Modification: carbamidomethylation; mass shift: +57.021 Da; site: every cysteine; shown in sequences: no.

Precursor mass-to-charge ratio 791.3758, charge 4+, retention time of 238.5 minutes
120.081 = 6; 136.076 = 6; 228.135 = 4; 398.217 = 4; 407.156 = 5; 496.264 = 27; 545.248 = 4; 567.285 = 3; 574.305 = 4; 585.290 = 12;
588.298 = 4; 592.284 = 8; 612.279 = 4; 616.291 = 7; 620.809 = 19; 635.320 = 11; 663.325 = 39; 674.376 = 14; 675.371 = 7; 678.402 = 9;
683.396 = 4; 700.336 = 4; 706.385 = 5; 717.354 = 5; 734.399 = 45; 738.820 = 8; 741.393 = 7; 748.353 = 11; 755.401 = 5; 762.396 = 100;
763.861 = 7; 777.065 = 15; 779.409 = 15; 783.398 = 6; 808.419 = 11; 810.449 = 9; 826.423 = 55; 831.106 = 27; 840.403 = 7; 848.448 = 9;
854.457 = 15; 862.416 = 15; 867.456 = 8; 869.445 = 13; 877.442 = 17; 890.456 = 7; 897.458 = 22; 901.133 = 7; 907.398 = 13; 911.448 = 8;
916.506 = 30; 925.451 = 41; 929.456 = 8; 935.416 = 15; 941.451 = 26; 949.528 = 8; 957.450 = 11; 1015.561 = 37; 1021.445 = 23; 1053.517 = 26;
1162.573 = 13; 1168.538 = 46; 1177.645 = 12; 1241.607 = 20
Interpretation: RYTGGGAVYQDLGNTCFTFLDPLAM[Oxidation]HNK
P(correct): 0.90
Other possibilities: none in contention
Modified residues: oxidation on M25 | Calculated mass: 3161.4699 Da | Precursor mass error: +1.3 ppm | Cleavages seen: 11 of 27 | Species: Toxoplasma gondii
Assignments:
120.081 immonium F
136.076 immonium Y
228.135 internal GAV
398.217 y3
407.156 internal YQD
545.248 y4
592.284 b6
616.291 y5
663.325 b7
734.399 a8
762.396 b8
826.423 y7
897.458 a9
925.451 b9
941.451 y8
1053.517 b10
1168.538 b11

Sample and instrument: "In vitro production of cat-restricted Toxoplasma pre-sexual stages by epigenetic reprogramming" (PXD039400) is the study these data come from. The study covers Homo sapiens and Toxoplasma gondii RH. Proteins were proteolysed with trypsin. Data acquired on Q Exactive HF.